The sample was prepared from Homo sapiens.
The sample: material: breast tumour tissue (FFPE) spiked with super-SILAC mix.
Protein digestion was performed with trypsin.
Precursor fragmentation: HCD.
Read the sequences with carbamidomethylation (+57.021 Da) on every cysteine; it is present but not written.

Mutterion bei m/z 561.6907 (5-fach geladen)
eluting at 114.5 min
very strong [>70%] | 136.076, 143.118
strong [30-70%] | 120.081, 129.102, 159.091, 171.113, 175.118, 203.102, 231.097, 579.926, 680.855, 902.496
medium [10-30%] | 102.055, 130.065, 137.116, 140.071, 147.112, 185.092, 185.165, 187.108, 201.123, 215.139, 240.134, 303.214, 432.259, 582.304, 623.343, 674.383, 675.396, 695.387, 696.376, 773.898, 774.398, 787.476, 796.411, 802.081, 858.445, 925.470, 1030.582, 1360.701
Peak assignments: 175.12 y1 +R; 303.21 y2 +K; 432.26 y3 +E; 674.38 y5 +LE; 787.48 y6 +I; 902.50 y7 +D; 1030.58 y8 +K; 623.34 y10 2+ +SQ; 1360.70 y11 +N[Deamidated]; 680.86 y11 2+; 773.90 y12 2+ +W; 802.08 y20 3+; 171.11 b2 +AV; 143.12 a2; 201.12 internal VT; 203.10 internal TE-CO; 231.10 internal TE; 240.13 internal PAA; 102.06 E immonium; 136.08 Y immonium; 159.09 W immonium; 774.40 y12 2+ M+1
Peptide call: AVTELGRPAAEYWN[Deamidated]SQKDILEEKR (very likely)
Calculated monoisotopic mass: 2803.4141 Da | Backbone bonds with an ion: 12 of 23 | Protein: HLA class II histocompatibility antigen, DP beta 1 chain (HLA-DPB1, P04440) | Precursor neutral mass: 2803.417 Da